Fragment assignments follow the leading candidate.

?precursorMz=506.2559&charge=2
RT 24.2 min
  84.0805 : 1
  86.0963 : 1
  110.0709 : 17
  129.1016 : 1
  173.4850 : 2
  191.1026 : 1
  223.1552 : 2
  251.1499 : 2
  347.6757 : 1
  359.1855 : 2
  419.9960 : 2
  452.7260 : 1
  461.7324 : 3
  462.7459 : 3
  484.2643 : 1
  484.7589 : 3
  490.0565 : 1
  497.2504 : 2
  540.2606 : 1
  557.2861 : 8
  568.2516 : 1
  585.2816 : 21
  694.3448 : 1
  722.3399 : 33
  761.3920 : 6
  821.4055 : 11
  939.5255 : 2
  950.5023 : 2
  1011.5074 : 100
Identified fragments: y2 = 191.10; b3 = 359.19; b5 = 585.28; b6 = 722.34; b7 = 821.41; b8(2+) = 461.73; b5-17 = 568.25; b8-18(2+) = 452.73; a5 = 557.29; a6 = 694.34; prec-18(2+) = 497.25; prec = 1011.51; immonium H = 110.07
Call: RMAPEHVTA
ID confidence: secure, 99%
Explained intensity: 86%
Bonds covered: 5 of 8
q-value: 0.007
Stretches of unproven order: R1-A3, P4-E5

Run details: organism=Homo sapiens. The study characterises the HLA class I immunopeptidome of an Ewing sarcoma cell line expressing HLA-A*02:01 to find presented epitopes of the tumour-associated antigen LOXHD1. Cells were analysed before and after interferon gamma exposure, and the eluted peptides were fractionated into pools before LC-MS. Experimental condition: run type: fraction series; strain: SK-N-MC expressing HLA-A*02:01; material: cells; health: Ewing sarcoma; treatment: untreated; extract: HLA class I peptides (bb7.2 immunoprecipitation); fraction: 10. Data were acquired on peptides that had not been treated with a protease. The data come from Orbitrap Fusion.